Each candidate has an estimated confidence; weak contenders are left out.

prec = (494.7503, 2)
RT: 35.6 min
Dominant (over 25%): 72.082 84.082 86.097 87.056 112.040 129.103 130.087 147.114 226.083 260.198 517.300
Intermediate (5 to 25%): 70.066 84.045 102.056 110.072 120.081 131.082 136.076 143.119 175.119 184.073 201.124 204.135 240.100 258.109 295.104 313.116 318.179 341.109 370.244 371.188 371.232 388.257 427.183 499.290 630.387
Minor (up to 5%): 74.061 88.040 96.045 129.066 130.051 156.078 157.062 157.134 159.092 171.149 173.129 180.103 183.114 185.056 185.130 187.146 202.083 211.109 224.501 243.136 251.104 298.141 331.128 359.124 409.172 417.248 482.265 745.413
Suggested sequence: NEDIEQLK, probability 75% or ENDIEQLK, probability 25%
The order of two neighbouring residues is in doubt.
Measured neutral mass: 987.486 Da
Assigned peaks (best match):
| m/z | ion |
|---|---|
| 86.097 | immonium L/I |
| 147.114 | y1 |
| 517.300 | y4 |
| 84.082 | immonium K-17 |
| 129.103 | y1-18 |
| 87.056 | a1 |
| 260.198 | y2 |
| 130.087 | y1-17 |
| 226.083 | b2-18 |
| 499.290 | y4-18 |
| 630.387 | y5 |
| 84.045 | immonium E-18 |
| 102.056 | immonium E |
| 258.109 | internal-EQ |
| 371.232 | y3-17 |
| 341.109 | b3-18 |
| 370.244 | y3-18 |
| 388.257 | y3 |
| 240.100 | internal-EQ-18 |
| 243.136 | internal-IE |
| 745.413 | y6 |
| 88.040 | immonium D |
| 331.128 | a3 |
| 359.124 | b3 |

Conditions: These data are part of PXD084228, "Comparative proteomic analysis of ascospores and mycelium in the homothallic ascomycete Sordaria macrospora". Derived from Sordaria macrospora. The study compares the proteomes of wild-type Sordaria macrospora sexual spores (ascospores) and vegetative mycelium to understand spore stress resistance. Three biological replicates per stage were analysed by label-free quantitative LC-MS after gel fractionation of each sample. Mycelium (liquid SWG, 4 days) or ascospores (solid SWG, 9-12 days) ground in liquid nitrogen, lysed; 12% SDS-PAGE lanes cut into 6 slices, in-gel digestion, C18 STAGE tips; nanoLC C18 on Q Exactive HF, data-dependent top-10 HCD. Enzyme: trypsin. Fragment spectra were generated by HCD and measured on Q Exactive HF.